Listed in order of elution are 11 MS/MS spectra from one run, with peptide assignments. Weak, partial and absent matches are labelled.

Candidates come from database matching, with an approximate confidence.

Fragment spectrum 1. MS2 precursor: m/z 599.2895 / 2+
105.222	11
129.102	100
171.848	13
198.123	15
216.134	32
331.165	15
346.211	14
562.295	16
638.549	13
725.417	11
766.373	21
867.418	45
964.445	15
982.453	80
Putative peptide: SKDTGFTDQAK (0.90)
Calculated monoisotopic mass: 1196.5673 Da
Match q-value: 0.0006
Protein: CsbD family protein (CPZ25_002860, A0A4P9C4G3)
Organism: Eubacterium maltosivorans
Residues the ladder does not order: S1-K2, G5-D8, Q9-K11
Fragment matches: {"129.10": "y1-H2O", "198.12": "b2-H2O", "216.13": "b2", "331.17": "b3", "346.21": "y3", "766.37": "y7", "867.42": "y8", "964.45": "y9-H2O", "982.45": "y9"}

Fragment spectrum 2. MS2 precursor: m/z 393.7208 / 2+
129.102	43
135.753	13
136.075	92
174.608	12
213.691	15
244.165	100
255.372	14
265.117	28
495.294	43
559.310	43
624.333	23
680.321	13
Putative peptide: GGITVDPK (0.90)
Calculated monoisotopic mass: 785.4283 Da
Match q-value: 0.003
Protein: Glutamate dehydrogenase (CPZ25_017985, A0A4P9CEG8)
Organism: Eubacterium maltosivorans
Residues the ladder does not order: G1-I3, T4-D6, P7-K8
Fragment matches: {"129.10": "y1-H2O", "244.17": "y2", "559.31": "y5"}

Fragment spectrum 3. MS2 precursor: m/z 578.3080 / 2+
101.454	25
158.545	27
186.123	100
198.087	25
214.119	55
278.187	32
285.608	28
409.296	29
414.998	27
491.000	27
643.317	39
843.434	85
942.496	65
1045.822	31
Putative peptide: NVVSINTSGHK (0.90)
Calculated monoisotopic mass: 1154.6044 Da
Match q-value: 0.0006
Protein: Glutamate decarboxylase (CPZ25_017700, A0A4P9CDW7)
Organism: Eubacterium maltosivorans
Residues the ladder does not order: N1-V2, S4-I5, N6-K11
Fragment matches: {"186.12": "a2", "214.12": "b2", "643.32": "y6", "843.43": "y8", "942.50": "y9"}

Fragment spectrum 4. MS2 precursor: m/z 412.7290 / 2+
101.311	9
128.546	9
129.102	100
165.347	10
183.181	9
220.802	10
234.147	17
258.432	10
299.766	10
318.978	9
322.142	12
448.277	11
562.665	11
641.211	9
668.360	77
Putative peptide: GVGYTLSK (0.90)
Calculated monoisotopic mass: 823.4440 Da
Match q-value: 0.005
Protein: Stage 0 sporulation protein A homolog (CPZ25_001670, A0A4P9C3X5)
Organism: Eubacterium maltosivorans
Residues the ladder does not order: G1-V2, G3-Y4, T5-L6, S7-K8
Fragment matches: {"129.10": "a2", "234.15": "y2", "322.14": "internal GYT", "448.28": "y4", "668.36": "y6"}

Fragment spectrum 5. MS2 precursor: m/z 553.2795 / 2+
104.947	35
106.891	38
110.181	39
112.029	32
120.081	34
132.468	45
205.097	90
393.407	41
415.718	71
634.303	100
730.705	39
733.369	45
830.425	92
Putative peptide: FGAPVGATEEK (0.90)
Calculated monoisotopic mass: 1104.5451 Da
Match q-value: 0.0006
Protein: Uncharacterized protein (CPZ25_001485, A0A4P9C635)
Organism: Eubacterium maltosivorans
Residues the ladder does not order: F1-G2, G6-K11
Fragment matches: {"120.08": "imm F", "205.10": "b2", "415.72": "y8^2", "634.30": "y6", "733.37": "y7", "830.43": "y8"}

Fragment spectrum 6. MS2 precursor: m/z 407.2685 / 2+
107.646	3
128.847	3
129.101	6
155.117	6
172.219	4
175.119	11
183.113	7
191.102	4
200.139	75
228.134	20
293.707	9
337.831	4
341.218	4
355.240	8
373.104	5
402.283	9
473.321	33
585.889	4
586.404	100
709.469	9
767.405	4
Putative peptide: NILAVKR (0.95)
Calculated monoisotopic mass: 812.5232 Da
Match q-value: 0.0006
Protein: V-type ATP synthase subunit E (CPZ25_003365, A0A4P9C4W3)
Organism: Eubacterium maltosivorans
Residues the ladder does not order: N1-I2, V5-K6
Fragment matches: {"175.12": "y1", "200.14": "a2", "228.13": "b2", "293.71": "y5^2", "341.22": "b3", "402.28": "y3", "473.32": "y4", "586.40": "y5"}

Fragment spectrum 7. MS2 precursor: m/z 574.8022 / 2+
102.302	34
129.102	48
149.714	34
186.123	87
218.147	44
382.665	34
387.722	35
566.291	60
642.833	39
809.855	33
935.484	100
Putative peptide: NVDKLTEMAK (0.60)
Fragment matches: {"129.10": "y1-H2O", "186.12": "a2", "218.15": "y2", "566.29": "prec-NH3^2", "935.48": "y8"}

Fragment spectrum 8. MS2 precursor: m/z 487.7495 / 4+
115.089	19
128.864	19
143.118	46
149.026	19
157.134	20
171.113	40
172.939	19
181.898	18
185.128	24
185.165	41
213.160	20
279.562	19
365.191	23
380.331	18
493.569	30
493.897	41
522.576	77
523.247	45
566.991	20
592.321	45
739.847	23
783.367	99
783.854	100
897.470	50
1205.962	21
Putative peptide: VALVSGGGSGHEPAHGGFVGR (0.90)
Calculated monoisotopic mass: 1946.9711 Da
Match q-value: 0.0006
Protein: phosphoenolpyruvate--glycerone phosphotransferase (CPZ25_007840, A0A4P9C8Z4)
Organism: Eubacterium maltosivorans
Residues the ladder does not order: V1-A2, L3-V4, G6-E12, P13-A14, G16-R21
Fragment matches: {"143.12": "a2", "157.13": "internal AL-CO", "171.11": "b2", "185.13": "internal AL", "185.17": "internal LV-CO", "213.16": "internal LV", "365.19": "y7^2", "493.57": "y16^3", "522.58": "y17^3", "592.32": "y6", "739.85": "y16^2", "783.37": "y17^2", "897.47": "y9"}

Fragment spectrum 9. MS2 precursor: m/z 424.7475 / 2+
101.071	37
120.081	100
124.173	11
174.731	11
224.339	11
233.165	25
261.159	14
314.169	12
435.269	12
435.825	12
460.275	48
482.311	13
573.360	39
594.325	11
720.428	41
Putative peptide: GAFLEAIK (0.90)
Calculated monoisotopic mass: 847.4804 Da
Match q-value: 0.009
Protein: FAD-binding oxidoreductase (CPZ25_002245, A0A4P9C684)
Organism: Eubacterium maltosivorans
Residues the ladder does not order: G1-A2, E5-K8
Fragment matches: {"101.07": "a2", "120.08": "imm F", "233.17": "internal FL-CO", "261.16": "internal FL", "314.17": "internal LEA", "460.28": "y4", "573.36": "y5", "720.43": "y6"}

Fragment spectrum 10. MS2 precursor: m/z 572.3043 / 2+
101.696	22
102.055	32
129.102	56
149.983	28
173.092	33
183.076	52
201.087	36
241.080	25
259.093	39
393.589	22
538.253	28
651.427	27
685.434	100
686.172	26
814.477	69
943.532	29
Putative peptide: EAEELGNLIR (0.90)
Calculated monoisotopic mass: 1142.5932 Da
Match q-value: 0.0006
Protein: Transglutaminase (CPZ25_007980, A0A4P9C6Z5)
Organism: Eubacterium maltosivorans
Residues the ladder does not order: E1-A2, L5-R10
Fragment matches: {"102.06": "a1", "173.09": "a2", "183.08": "b2-H2O", "201.09": "b2", "241.08": "internal EE-H2O", "259.09": "internal EE", "685.43": "y6", "814.48": "y7", "943.53": "y8"}

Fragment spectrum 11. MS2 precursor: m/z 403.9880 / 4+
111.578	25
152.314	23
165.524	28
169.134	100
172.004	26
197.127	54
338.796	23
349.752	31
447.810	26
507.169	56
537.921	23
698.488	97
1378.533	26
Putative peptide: FDDEIVPVPVKVKK (0.60)
Fragment matches: {"349.75": "y6^2", "447.81": "y8^2", "507.17": "b4", "698.49": "y6"}

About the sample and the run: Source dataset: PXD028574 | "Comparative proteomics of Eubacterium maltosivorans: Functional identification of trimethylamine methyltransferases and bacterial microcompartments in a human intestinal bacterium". The sample comes from Eubacterium maltosivorans. Conditions of this sample: material: cells; medium: basal medium with 2.5 g/L peptone and 2.5 g/L yeast extract; treatment: carnitine; dose: 20 mM; time: late exponential phase. Digested with trypsin. Precursors were fragmented using HCD; instrument: Orbitrap Exploris 480.